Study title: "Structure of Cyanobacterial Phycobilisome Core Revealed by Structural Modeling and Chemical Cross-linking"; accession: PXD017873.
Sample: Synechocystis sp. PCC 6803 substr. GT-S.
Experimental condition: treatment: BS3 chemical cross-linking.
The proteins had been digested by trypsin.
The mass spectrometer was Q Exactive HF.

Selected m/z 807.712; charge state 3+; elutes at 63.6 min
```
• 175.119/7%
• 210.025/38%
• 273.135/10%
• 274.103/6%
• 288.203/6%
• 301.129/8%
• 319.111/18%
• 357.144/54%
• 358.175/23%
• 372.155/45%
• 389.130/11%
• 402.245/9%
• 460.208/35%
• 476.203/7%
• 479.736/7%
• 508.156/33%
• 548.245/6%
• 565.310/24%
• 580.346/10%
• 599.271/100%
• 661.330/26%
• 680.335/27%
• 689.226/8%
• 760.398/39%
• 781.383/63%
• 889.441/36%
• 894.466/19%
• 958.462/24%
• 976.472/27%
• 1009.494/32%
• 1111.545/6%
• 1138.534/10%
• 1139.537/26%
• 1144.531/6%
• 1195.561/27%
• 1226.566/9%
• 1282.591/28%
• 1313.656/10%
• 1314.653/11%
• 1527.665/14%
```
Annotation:
m/z 175.119: y1
m/z 288.203: y2
m/z 402.245: y3
m/z 565.310: y4
m/z 680.335: y5
m/z 781.383: y6
m/z 894.466: y7
m/z 1009.494: y8
m/z 1138.534: y9
m/z 1195.561: y10
m/z 1282.591: y11
m/z 548.245: b4
m/z 661.330: b5
m/z 760.398: b6
m/z 889.441: b7
m/z 976.472: b8
m/z 1139.537: b9
m/z 1226.566: b10
m/z 1527.665: b13
m/z 958.462: b8-18
m/z 479.736: b8-18(2+)
m/z 1111.545: a9
m/z 274.103: SGE internal
m/z 389.130: SGED internal
ID: RFDELVESYSGEDLTDYNLR
Posterior probability: 0.99
PTMs: none
Chemical formula: C105H157N27O39
Intensity explained: 54%
Cleavages seen: 16 of 19
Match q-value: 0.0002
Protein match: NAD(P)H-quinone oxidoreductase subunit M (ndhM, P74338)
Residues: 52-71
Order not fixed by the main ion series: R1-E4